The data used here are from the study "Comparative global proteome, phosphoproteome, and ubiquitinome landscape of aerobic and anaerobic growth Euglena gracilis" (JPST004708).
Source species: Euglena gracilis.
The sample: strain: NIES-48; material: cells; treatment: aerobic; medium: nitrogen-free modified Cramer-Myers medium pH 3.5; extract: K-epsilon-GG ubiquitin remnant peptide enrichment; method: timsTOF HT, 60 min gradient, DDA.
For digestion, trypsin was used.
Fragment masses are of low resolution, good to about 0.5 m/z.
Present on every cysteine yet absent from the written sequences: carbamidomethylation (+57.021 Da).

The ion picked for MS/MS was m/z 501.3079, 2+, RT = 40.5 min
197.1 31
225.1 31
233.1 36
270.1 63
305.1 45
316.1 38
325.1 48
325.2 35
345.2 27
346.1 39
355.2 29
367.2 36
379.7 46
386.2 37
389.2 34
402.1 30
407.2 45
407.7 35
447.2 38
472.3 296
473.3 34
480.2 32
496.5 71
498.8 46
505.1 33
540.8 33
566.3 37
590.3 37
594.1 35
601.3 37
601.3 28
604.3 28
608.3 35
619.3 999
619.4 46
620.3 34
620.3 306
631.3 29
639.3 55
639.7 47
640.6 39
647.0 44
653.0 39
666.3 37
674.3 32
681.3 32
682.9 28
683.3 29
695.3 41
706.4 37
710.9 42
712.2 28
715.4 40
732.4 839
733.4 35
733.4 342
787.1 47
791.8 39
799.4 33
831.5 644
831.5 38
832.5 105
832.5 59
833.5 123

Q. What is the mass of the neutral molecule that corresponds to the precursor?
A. Neutral mass = 2 × (m/z − 1.00728) = 1000.601 Da.

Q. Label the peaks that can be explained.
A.
472.3  y(4)
619.3  y(5)
732.4  y(6)
831.5  y(7)
601.3  y(5)-H2O
715.4  y(6)-NH3
473.3  y(4) isotope
733.4  y(6) isotope

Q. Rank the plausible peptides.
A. AVVIFSPLR
Assignment confidence: 90%
Not ruled out: none

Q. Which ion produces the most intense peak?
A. The ion at m/z 619.3 is y(5), corresponding to the last 5 residues (FSPLR), charge 1+.

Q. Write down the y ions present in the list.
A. y4, y5, y6 and y7.

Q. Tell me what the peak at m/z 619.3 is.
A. The ion observed at m/z 619.3 is y(5). It represents the last 5 residues (FSPLR), charge 1+.

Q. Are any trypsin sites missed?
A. Missed sites: 0.